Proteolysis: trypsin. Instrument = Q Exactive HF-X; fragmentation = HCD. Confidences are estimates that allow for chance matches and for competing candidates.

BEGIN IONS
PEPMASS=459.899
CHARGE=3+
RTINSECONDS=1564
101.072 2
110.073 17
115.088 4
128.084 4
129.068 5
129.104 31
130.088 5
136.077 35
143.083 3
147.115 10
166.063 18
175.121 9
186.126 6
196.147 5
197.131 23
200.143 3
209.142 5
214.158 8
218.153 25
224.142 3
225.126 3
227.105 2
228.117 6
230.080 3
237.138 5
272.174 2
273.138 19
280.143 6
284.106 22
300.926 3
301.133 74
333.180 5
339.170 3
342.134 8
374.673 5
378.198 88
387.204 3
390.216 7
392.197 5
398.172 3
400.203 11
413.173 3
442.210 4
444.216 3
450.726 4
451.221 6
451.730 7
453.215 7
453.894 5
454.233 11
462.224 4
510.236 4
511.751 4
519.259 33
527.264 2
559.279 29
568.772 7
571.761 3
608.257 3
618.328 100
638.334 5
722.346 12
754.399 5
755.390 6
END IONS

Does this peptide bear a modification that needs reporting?
The answer is no.

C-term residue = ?
Residue: lysine (K).

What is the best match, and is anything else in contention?
QINDGKYPEDAK (secure)

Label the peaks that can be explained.
101.07 (a1) | 129.10 (y1-H2O) | 130.09 (y1-NH3) | 136.08 (imm. Y) | 147.12 (y1) | 200.14 (y2-H2O) | 214.16 (a2) | 218.15 (y2) | 224.14 (b2-H2O) | 225.13 (b2-NH3) | 280.14 (y5++) | 333.18 (y3) | 339.17 (b3-NH3) | 342.13 (internal-PED) | 413.17 (internal-PEDA) | 444.22 (y4-H2O) | 453.22 (b4-H2O) | 453.89 (prec-H2O+++) | 454.23 (y8++) | 462.22 (y4) | 510.24 (b5-H2O) | 511.75 (y9++) | 559.28 (y5) | 568.77 (y10++) | 571.76 (b10-H2O++) | 638.33 (b6-H2O) | 722.35 (y6)